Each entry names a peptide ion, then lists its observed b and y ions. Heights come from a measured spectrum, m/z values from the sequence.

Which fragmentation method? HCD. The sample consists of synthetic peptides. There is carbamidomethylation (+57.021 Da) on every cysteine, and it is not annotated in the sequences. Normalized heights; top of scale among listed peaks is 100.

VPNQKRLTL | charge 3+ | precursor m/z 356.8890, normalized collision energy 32
```
mass_to_charge 132.102 rel 14.0 label y1
mass_to_charge 197.128 rel 3.0 label b2
mass_to_charge 233.150 rel 10.0 label y2
mass_to_charge 362.217 rel 2.0 label b6++
mass_to_charge 379.748 rel 4.0 label y6++
mass_to_charge 436.769 rel 37.0 label y7++
mass_to_charge 485.296 rel 71.0 label y8++
mass_to_charge 502.335 rel 24.0 label y4
mass_to_charge 630.430 rel 51.0 label y5
mass_to_charge 723.426 rel 5.0 label b6
mass_to_charge 758.488 rel 68.0 label y6
mass_to_charge 872.531 rel 100.0 label y7
```

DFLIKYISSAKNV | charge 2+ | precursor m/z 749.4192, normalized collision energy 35
```
mass_to_charge 118.086 rel 2.0 label y1
mass_to_charge 232.129 rel 19.0 label y2
mass_to_charge 263.103 rel 100.0 label b2
mass_to_charge 360.224 rel 17.0 label y3
mass_to_charge 376.187 rel 90.0 label b3
mass_to_charge 431.261 rel 4.0 label y4
mass_to_charge 489.271 rel 15.0 label b4
mass_to_charge 505.287 rel 3.0 label y9++
mass_to_charge 518.293 rel 5.0 label y5
mass_to_charge 561.830 rel 1.0 label y10++
mass_to_charge 605.325 rel 12.0 label y6
mass_to_charge 617.366 rel 3.0 label b5
mass_to_charge 618.372 rel 3.0 label y11++
mass_to_charge 633.858 rel 3.0 label b11++
mass_to_charge 690.880 rel 7.0 label b12++
mass_to_charge 718.409 rel 7.0 label y7
mass_to_charge 780.429 rel 18.0 label b6
mass_to_charge 881.473 rel 13.0 label y8
mass_to_charge 893.513 rel 11.0 label b7
mass_to_charge 980.545 rel 2.0 label b8
mass_to_charge 1009.568 rel 16.0 label y9
mass_to_charge 1067.577 rel 2.0 label b9
mass_to_charge 1122.652 rel 6.0 label y10
mass_to_charge 1138.614 rel 4.0 label b10
mass_to_charge 1235.736 rel 1.0 label y11
```

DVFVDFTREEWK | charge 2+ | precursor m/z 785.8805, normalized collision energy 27
```
mass_to_charge 147.113 rel 22.2 label y1
mass_to_charge 215.103 rel 33.3 label b2
mass_to_charge 333.192 rel 61.1 label y2
mass_to_charge 362.171 rel 66.7 label b3
mass_to_charge 461.239 rel 11.1 label b4
mass_to_charge 498.251 rel 5.6 label y7++
mass_to_charge 555.764 rel 5.6 label y8++
mass_to_charge 576.266 rel 5.6 label b5
mass_to_charge 605.299 rel 22.2 label y9++
mass_to_charge 678.833 rel 100.0 label y10++
mass_to_charge 728.367 rel 33.3 label y11++
mass_to_charge 747.378 rel 5.6 label y5
mass_to_charge 848.426 rel 16.7 label y6
mass_to_charge 995.495 rel 33.3 label y7
mass_to_charge 1109.526 rel 11.1 label b9
mass_to_charge 1110.521 rel 66.7 label y8
mass_to_charge 1209.590 rel 38.9 label y9
mass_to_charge 1238.569 rel 66.7 label b10
mass_to_charge 1356.658 rel 22.2 label y10
mass_to_charge 1424.648 rel 27.8 label b11
```

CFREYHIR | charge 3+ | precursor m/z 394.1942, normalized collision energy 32
```
mass_to_charge 175.119 rel 100.0 label y1
mass_to_charge 213.135 rel 48.0 label y3++
mass_to_charge 288.203 rel 78.0 label y2
mass_to_charge 294.666 rel 10.0 label y4++
mass_to_charge 297.129 rel 4.0 label b4++
mass_to_charge 359.188 rel 8.0 label y5++
mass_to_charge 425.262 rel 53.0 label y3
mass_to_charge 437.238 rel 16.0 label y6++
mass_to_charge 447.190 rel 11.0 label b6++
mass_to_charge 464.207 rel 16.0 label b3
mass_to_charge 510.772 rel 51.0 label y7++
mass_to_charge 588.325 rel 15.0 label y4
mass_to_charge 593.250 rel 25.0 label b4
mass_to_charge 717.368 rel 7.0 label y5
mass_to_charge 756.313 rel 12.0 label b5
```

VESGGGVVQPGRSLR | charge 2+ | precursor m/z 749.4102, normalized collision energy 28
```
mass_to_charge 175.119 rel 22.0 label y1
mass_to_charge 229.118 rel 9.0 label b2
mass_to_charge 288.203 rel 2.0 label y2
mass_to_charge 316.150 rel 2.0 label b3
mass_to_charge 375.235 rel 5.0 label y3
mass_to_charge 407.238 rel 2.0 label y7++
mass_to_charge 456.772 rel 3.0 label y8++
mass_to_charge 487.215 rel 4.0 label b6
mass_to_charge 506.307 rel 2.0 label y9++
mass_to_charge 534.817 rel 2.0 label y10++
mass_to_charge 563.328 rel 2.0 label y11++
mass_to_charge 586.283 rel 8.0 label b7
mass_to_charge 591.839 rel 5.0 label y12++
mass_to_charge 635.355 rel 100.0 label y13++
mass_to_charge 699.876 rel 6.0 label y14++
mass_to_charge 912.537 rel 2.0 label y8
mass_to_charge 1123.585 rel 2.0 label b12
mass_to_charge 1210.617 rel 1.0 label b13
mass_to_charge 1269.702 rel 1.0 label y13
mass_to_charge 1323.702 rel 7.0 label b14
```

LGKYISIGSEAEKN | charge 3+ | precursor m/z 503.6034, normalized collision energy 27
```
mass_to_charge 133.061 rel 16.0 label y1
mass_to_charge 171.113 rel 5.0 label b2
mass_to_charge 231.121 rel 2.0 label y4++
mass_to_charge 261.156 rel 30.0 label y2
mass_to_charge 295.643 rel 3.0 label y5++
mass_to_charge 299.208 rel 5.0 label b3
mass_to_charge 331.697 rel 8.0 label b6++
mass_to_charge 339.159 rel 14.0 label y6++
mass_to_charge 367.669 rel 11.0 label y7++
mass_to_charge 388.239 rel 5.0 label b7++
mass_to_charge 390.198 rel 18.0 label y3
mass_to_charge 416.750 rel 4.0 label b8++
mass_to_charge 424.211 rel 8.0 label y8++
mass_to_charge 460.266 rel 3.0 label b9++
mass_to_charge 461.235 rel 62.0 label y4
mass_to_charge 462.271 rel 9.0 label b4
mass_to_charge 467.727 rel 1.0 label y9++
mass_to_charge 524.787 rel 3.0 label b10++
mass_to_charge 560.306 rel 2.0 label b11++
mass_to_charge 575.355 rel 18.0 label b5
mass_to_charge 590.278 rel 32.0 label y5
mass_to_charge 662.387 rel 75.0 label b6
mass_to_charge 669.849 rel 2.0 label y12++
mass_to_charge 677.310 rel 30.0 label y6
mass_to_charge 698.359 rel 16.0 label y13++
mass_to_charge 734.332 rel 100.0 label y7
mass_to_charge 775.471 rel 18.0 label b7
mass_to_charge 832.493 rel 8.0 label b8
mass_to_charge 847.416 rel 5.0 label y8
mass_to_charge 919.525 rel 3.0 label b9
mass_to_charge 934.448 rel 4.0 label y9
mass_to_charge 1048.567 rel 1.0 label b10
mass_to_charge 1248.647 rel 2.0 label b12
```

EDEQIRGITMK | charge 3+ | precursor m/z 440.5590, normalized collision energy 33
```
mass_to_charge 147.113 rel 100.0 label y1
mass_to_charge 245.077 rel 8.0 label b2
mass_to_charge 278.153 rel 29.0 label y2
mass_to_charge 353.207 rel 58.0 label y6++
mass_to_charge 379.201 rel 28.0 label y3
mass_to_charge 409.749 rel 63.0 label y7++
mass_to_charge 473.779 rel 39.0 label y8++
mass_to_charge 538.300 rel 25.0 label y9++
mass_to_charge 549.307 rel 17.0 label y5
mass_to_charge 595.814 rel 23.0 label y10++
mass_to_charge 705.408 rel 3.0 label y6
```

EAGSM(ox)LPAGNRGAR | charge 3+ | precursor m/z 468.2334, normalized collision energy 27
```
mass_to_charge 175.119 rel 1.0 label y1
mass_to_charge 201.087 rel 3.0 label b2
mass_to_charge 315.675 rel 2.0 label y6++
mass_to_charge 351.194 rel 3.0 label y7++
mass_to_charge 399.720 rel 100.0 label y8++
mass_to_charge 456.262 rel 48.0 label y9++
mass_to_charge 529.780 rel 24.0 label y10++
mass_to_charge 573.296 rel 7.0 label y11++
mass_to_charge 601.807 rel 31.0 label y12++
mass_to_charge 637.325 rel 4.0 label y13++
```

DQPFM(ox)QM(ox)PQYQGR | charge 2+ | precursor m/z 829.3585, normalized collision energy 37
```
mass_to_charge 175.119 rel 9.0 label y1
mass_to_charge 232.140 rel 16.0 label y2
mass_to_charge 244.093 rel 21.0 label b2
mass_to_charge 341.146 rel 3.0 label b3
mass_to_charge 360.199 rel 13.0 label y3
mass_to_charge 374.690 rel 3.0 label y6++
mass_to_charge 488.214 rel 2.0 label b4
mass_to_charge 523.262 rel 16.0 label y4
mass_to_charge 651.321 rel 4.0 label y5
mass_to_charge 707.816 rel 3.0 label y11++
mass_to_charge 748.374 rel 100.0 label y6
mass_to_charge 895.409 rel 10.0 label y7
mass_to_charge 1023.468 rel 7.0 label y8
mass_to_charge 1170.503 rel 2.0 label y9
mass_to_charge 1317.571 rel 2.0 label y10
```

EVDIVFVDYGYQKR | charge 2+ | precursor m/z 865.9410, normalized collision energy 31
```
mass_to_charge 175.119 rel 11.0 label y1
mass_to_charge 229.118 rel 22.0 label b2
mass_to_charge 303.214 rel 4.0 label y2
mass_to_charge 344.145 rel 72.0 label b3
mass_to_charge 431.272 rel 5.0 label y3
mass_to_charge 457.229 rel 49.0 label b4
mass_to_charge 465.227 rel 1.0 label y7++
mass_to_charge 514.762 rel 3.0 label y8++
mass_to_charge 556.298 rel 19.0 label b5
mass_to_charge 588.296 rel 14.0 label y9++
mass_to_charge 594.336 rel 5.0 label y4
mass_to_charge 637.830 rel 11.0 label y10++
mass_to_charge 651.357 rel 18.0 label y5
mass_to_charge 694.372 rel 7.0 label y11++
mass_to_charge 703.366 rel 8.0 label b6
mass_to_charge 751.886 rel 9.0 label y12++
mass_to_charge 801.420 rel 2.0 label y13++
mass_to_charge 802.435 rel 2.0 label b7
mass_to_charge 814.421 rel 50.0 label y6
mass_to_charge 929.448 rel 53.0 label y7
mass_to_charge 1028.516 rel 46.0 label y8
mass_to_charge 1175.584 rel 100.0 label y9
mass_to_charge 1274.653 rel 49.0 label y10
mass_to_charge 1387.737 rel 4.0 label y11
mass_to_charge 1502.764 rel 9.0 label y12
```